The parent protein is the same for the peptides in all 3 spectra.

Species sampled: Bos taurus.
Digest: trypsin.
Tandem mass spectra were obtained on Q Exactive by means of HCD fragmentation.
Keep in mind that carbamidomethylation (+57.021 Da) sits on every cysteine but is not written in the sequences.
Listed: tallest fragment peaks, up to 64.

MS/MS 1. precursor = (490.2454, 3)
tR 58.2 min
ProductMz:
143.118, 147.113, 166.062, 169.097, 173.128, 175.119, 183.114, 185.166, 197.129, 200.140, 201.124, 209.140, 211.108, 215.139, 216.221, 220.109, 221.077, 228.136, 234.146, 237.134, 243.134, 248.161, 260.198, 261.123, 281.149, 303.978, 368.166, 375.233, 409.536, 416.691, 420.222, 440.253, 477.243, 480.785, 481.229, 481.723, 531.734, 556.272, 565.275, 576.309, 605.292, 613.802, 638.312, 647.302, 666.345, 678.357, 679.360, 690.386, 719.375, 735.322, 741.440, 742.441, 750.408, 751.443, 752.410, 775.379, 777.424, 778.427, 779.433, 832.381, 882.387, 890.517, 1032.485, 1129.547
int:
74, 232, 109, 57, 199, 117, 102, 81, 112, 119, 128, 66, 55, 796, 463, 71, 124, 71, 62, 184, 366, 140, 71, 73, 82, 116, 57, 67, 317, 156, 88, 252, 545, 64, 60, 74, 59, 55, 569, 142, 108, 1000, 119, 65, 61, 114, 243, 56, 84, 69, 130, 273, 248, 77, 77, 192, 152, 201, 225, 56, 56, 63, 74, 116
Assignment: LEPPAWHNEFTK 99%
Fragment assignments: y1 at 147.113; y2 at 248.161; y5 at 638.312; y6 at 775.379; y7^2 at 481.229; y8 at 1032.485; y9 at 1129.547; y9^2 at 565.275; y10^2 at 613.802; y10^3 at 409.536; b2 at 243.134; y9-H2O^2 at 556.272; y10-NH3^2 at 605.292; a2 at 215.139; int. PAWHNE at 735.322

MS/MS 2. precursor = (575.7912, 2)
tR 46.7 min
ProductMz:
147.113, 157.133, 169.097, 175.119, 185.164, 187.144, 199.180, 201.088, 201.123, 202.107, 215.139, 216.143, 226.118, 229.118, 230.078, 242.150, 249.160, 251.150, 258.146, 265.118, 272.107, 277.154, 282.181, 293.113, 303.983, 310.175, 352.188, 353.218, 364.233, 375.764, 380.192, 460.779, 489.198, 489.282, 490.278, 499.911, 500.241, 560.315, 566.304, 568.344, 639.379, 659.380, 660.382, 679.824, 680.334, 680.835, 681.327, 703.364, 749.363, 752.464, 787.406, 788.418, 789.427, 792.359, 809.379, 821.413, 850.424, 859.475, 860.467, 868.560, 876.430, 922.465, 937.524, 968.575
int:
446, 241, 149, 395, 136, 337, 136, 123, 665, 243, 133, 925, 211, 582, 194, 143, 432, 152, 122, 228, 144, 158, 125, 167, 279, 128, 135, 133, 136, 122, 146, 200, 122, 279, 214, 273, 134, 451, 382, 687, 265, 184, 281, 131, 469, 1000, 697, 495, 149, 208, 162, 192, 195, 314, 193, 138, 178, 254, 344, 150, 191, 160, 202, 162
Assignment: DLIQGAENYK 99%
Fragment assignments: y1 at 147.113; y2 at 310.175; y6 at 681.327; y7 at 809.379; y8 at 922.465; b2 at 229.118; y7-NH3 at 792.359; a2 at 201.123

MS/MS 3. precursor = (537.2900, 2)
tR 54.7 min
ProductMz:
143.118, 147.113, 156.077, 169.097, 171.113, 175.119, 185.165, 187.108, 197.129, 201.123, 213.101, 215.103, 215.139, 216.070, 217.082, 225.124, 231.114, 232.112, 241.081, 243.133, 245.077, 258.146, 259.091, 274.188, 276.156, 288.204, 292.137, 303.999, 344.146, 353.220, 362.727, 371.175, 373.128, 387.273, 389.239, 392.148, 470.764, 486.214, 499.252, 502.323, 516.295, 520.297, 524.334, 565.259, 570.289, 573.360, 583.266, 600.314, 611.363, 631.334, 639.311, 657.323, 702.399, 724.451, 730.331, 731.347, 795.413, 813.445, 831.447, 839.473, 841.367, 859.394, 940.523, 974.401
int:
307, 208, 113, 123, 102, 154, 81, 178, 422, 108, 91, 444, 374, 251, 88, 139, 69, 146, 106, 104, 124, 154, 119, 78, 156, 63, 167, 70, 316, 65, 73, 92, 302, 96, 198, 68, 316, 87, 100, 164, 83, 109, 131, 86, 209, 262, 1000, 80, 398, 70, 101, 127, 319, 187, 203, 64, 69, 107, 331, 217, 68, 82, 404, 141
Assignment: ELEEALLEK 99%
Fragment assignments: y1 at 147.113; y2 at 276.156; y3 at 389.239; y4 at 502.323; y5 at 573.360; y6 at 702.399; y7 at 831.447; b2 at 243.133; y2-H2O at 258.146; b2-H2O at 225.124; a2 at 215.139

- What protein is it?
  GRIP and coiled-coil domain containing 2 (GCC2, E1BB16).